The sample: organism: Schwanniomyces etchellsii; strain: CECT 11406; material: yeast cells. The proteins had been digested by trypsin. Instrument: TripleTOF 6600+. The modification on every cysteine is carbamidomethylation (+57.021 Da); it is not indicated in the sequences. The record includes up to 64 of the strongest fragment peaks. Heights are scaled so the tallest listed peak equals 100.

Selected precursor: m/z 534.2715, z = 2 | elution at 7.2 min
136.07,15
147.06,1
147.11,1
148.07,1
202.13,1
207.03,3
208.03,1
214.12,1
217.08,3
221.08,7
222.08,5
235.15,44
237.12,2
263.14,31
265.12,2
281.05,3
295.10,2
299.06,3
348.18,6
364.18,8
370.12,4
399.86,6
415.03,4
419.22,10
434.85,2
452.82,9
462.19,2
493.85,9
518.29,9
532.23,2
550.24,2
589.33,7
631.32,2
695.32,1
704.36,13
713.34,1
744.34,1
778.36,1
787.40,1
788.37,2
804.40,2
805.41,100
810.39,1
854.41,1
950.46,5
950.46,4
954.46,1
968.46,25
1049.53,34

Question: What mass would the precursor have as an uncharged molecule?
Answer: It comes to 1066.528 Da, via (m/z − 1.00728) × 2.

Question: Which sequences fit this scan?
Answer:
- VYTDAVANSK (0.99)

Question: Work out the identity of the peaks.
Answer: 136.07 is imm(Y) | 217.08 is int(TD) | 235.15 is a2 | 263.14 is b2 | 265.12 is int(YT) | 348.18 is y3 | 364.18 is b3 | 419.22 is y4 | 518.29 is y5 | 532.23 is b5-H2O | 550.24 is b5 | 589.33 is y6 | 631.32 is b6-H2O | 704.36 is y7 | 787.40 is y8-H2O | 788.37 is y8-NH3 | 805.41 is y8 | 950.46 is y9-H2O | 968.46 is y9

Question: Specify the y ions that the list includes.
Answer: y3, y4, y5, y6, y7, y8 and y9.

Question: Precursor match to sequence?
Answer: Calculated m/z: 534.2720; error: -1.0 ppm.